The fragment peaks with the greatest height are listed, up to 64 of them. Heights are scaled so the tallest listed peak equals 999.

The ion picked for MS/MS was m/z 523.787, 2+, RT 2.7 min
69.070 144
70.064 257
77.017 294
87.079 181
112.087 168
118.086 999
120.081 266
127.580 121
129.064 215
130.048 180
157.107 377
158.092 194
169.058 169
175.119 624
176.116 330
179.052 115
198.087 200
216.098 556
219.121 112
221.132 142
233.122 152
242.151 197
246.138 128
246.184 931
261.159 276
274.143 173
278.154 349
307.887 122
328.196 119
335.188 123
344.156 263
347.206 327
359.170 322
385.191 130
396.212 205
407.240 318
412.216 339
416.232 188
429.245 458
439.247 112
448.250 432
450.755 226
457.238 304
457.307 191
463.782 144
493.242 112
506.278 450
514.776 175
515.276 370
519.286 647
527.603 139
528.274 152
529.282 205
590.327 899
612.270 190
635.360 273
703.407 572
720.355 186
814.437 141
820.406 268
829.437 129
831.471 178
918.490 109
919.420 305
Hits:
#1 AGSQLAATTAR [probable, 90%]
Bond coverage: 8 of 10; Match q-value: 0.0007; Protein's organism: Equus caballus; Observed mass: 1045.559 Da; Stretches of unproven order: A1-G2, T9-A10
Identified fragments: imm. R-NH3 = 112.087 | b2 = 129.064 | y1-H2O = 157.107 | y1-NH3 = 158.092 | y1 = 175.119 | b3-H2O = 198.087 | b3 = 216.098 | int. QL = 242.151 | b4 = 344.156 | y3 = 347.206 | y8-H2O++ = 407.240 | y8++ = 416.232 | a5 = 429.245 | y4 = 448.250 | y9-H2O++ = 450.755 | b5 = 457.238 | parent-H2O++ = 514.776 | parent-NH3++ = 515.276 | y5 = 519.286 | b6 = 528.274 | y6 = 590.327 | y7 = 703.407 | y8-NH3 = 814.437 | y8 = 831.471 | y9 = 918.490

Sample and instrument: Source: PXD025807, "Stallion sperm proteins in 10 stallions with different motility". Species: Equus caballus. Sample conditions: material: spermatozoa; method: reversed-phase UHPLC, positive ESI, Q-TOF, auto MS/MS, label-free. Peptides were generated by digestion with trypsin. Dissociation method: CID.